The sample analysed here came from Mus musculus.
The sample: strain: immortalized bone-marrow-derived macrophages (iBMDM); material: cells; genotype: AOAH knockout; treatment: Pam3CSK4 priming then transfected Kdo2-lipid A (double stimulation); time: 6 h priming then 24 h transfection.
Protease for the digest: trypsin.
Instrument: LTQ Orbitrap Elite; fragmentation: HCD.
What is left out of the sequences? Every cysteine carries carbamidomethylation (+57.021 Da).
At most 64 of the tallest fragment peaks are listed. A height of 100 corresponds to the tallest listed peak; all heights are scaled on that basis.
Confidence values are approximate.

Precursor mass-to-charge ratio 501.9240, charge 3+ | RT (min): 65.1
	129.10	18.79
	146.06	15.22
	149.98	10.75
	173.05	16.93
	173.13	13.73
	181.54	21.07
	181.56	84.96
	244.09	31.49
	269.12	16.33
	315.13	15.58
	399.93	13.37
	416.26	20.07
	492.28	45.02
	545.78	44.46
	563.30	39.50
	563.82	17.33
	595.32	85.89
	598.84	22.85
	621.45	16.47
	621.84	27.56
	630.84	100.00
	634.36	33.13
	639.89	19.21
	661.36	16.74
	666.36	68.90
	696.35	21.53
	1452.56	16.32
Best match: GDAAVREELM[+15.9949]AAVR
Match confidence: 90%
Molecular formula: C61H106N20O22S | Calculated monoisotopic mass: 1502.7511 Da | Cleavages seen: 6 of 13 | Taxon: Mus musculus | Measured neutral mass: 1502.750 Da | Residues the ladder does not order: G1-D2, R6-L9, A11-R14
Peak annotations:
173.05 b2
244.09 b3
315.13 b4
416.26 y4
545.78 y9(2+)
563.30 y5
595.32 y10(2+)
598.84 y11-CH4SO(2+)
621.84 y11-H2O(2+)
630.84 y11(2+)
634.36 y12-CH4SO(2+)
666.36 y12(2+)